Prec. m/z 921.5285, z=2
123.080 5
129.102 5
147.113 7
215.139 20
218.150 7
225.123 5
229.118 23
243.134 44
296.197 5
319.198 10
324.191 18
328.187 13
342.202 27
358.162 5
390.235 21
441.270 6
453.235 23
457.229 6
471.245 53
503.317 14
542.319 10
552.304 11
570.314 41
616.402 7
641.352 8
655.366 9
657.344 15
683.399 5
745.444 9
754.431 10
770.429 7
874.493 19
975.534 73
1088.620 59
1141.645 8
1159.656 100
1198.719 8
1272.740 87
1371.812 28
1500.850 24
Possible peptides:
#1 ELVEVIALTEELLATAK (prob. 99%)
Modified residues: none
Formula: C83H144N18O28
Precursor mass error: +1.5 ppm
Precursor neutral mass: 1841.042 Da
Assignments: y1 +K 147.113; y2 +A 218.150; y3 +T 319.198; y4 +A 390.235; y5 +L 503.317; y6 +L 616.402; y7 +E 745.444; y8 +E 874.493; y9 +T 975.534; y10 +L 1088.620; y11 +A 1159.656; y12 +I 1272.740; y13 +V 1371.812; y14 +E 1500.850; b2 +EL 243.134; b3 +V 342.202; b4 +E 471.245; b5 +V 570.314; b6 +I 683.399; b7 +A 754.431; y1-H2O 129.102; y11-H2O 1141.645; b2-H2O 225.123; b3-H2O 324.191; b4-H2O 453.235; b5-H2O 552.304; a2 215.139; a5 542.319; int(VE) 229.118; int(VEV) 328.187; int(LVEV) 441.270

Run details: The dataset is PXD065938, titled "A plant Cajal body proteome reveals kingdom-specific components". The sample was prepared from Nicotiana benthamiana. Recorded for this sample: material: leaf nuclear fractions and isolated Cajal bodies; extract: fluorescence-activated sorted nuclei and particles, crosslink reversed; method: label-free, Orbitrap Exploris 480, top20 HCD; pooled peak list. Protein digestion was performed with trypsin. Charge deconvolution was applied to those fragments whose charge was readable.